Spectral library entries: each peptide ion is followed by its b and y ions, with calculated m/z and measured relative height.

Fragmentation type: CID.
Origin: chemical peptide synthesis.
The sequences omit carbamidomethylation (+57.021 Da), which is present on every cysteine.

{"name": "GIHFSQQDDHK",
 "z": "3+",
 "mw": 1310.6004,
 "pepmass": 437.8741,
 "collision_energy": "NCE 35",
 "data": {"571.2547": [100, "y9++"], "502.7253": [95, "y8++"], "514.2256": [56, "y4+"], "284.1717": [28, "y2+"], "642.2842": [28, "y5+"], "308.1717": [27, "b3+"], "399.1987": [25, "y3+"], "399.6983": [25, "b7++"], "542.2722": [19, "b5+"], "335.6690": [17, "b6++"], "429.1910": [17, "y7++"], "670.3307": [14, "b6+"], "583.2547": [9, "b10++"], "171.1128": [9, "b2+"], "257.6164": [8, "y4++"], "455.2401": [7, "b4+"], "200.1030": [7, "y3++"], "321.6457": [6, "y5++"], "385.6750": [6, "y6++"], "147.1128": [5, "y1+"], "271.6397": [4, "b5++"], "857.3748": [3, "y7+"], "457.2118": [3, "b8++"], "913.4163": [2, "b8+"], "770.3428": [2, "y6+"], "1028.4432": [2, "b9+"], "798.3893": [2, "b7+"], "1004.4432": [1, "y8+"], "228.1237": [1, "b4++"], "1165.5021": [1, "b10+"]}}

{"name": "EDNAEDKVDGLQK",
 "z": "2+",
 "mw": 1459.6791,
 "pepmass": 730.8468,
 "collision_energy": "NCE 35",
 "data": {"608.8120": [100, "y11++"], "445.2769": [40, "y4+"], "1016.4167": [37, "b9+"], "902.4942": [32, "y8+"], "787.4672": [30, "y7+"], "560.3038": [21, "y5+"], "1031.5367": [19, "y9+"], "659.3723": [19, "y6+"], "666.3255": [16, "y12++"], "901.3898": [13, "b8+"], "1186.5222": [9, "b11+"], "674.2264": [8, "b6+"], "1314.5808": [8, "b12+"], "1102.5739": [6, "y10+"], "430.1569": [5, "b4+"], "551.7906": [5, "y10++"], "559.1995": [4, "b5+"], "275.1714": [3, "y2+"], "802.3214": [3, "b7+"], "359.1198": [2, "b3+"], "388.2554": [2, "y3+"], "1073.4382": [2, "b10+"], "1216.6168": [2, "y11+"], "516.2720": [1, "y9++"], "394.2372": [1, "y7++"], "593.7648": [1, "b11++"], "451.7507": [1, "y8++"], "245.0768": [1, "b2+"], "330.1898": [1, "y6++"], "508.7120": [1, "b9++"], "1331.6438": [1, "y12+"], "451.1985": [1, "b8++"]}}

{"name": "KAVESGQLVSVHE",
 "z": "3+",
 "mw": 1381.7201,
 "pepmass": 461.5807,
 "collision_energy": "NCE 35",
 "data": {"570.2882": [100, "y5+"], "471.2198": [93, "y4+"], "407.2269": [83, "b8++"], "618.3408": [41, "b12++"], "700.3624": [38, "b7+"], "813.4465": [34, "b8+"], "342.1898": [29, "y6++"], "285.6477": [28, "y5++"], "627.8199": [28, "y12++"], "350.6848": [26, "b7++"], "384.1878": [24, "y3+"], "683.3723": [23, "y6+"], "500.2771": [21, "b10++"], "515.2824": [14, "b5+"], "572.3038": [11, "b6+"], "299.2078": [10, "b3+"], "406.2191": [10, "y7++"], "428.2504": [9, "b4+"], "148.0604": [8, "y1+"], "478.2458": [4, "y9++"], "549.8113": [2, "b11++"], "542.7671": [2, "y10++"], "236.1135": [1, "y4++"], "200.1394": [1, "b2+"], "143.0633": [1, "y2++"], "811.4308": [1, "y7+"], "912.5149": [1, "b9+"], "258.1448": [1, "b5++"], "999.5469": [1, "b10+"]}}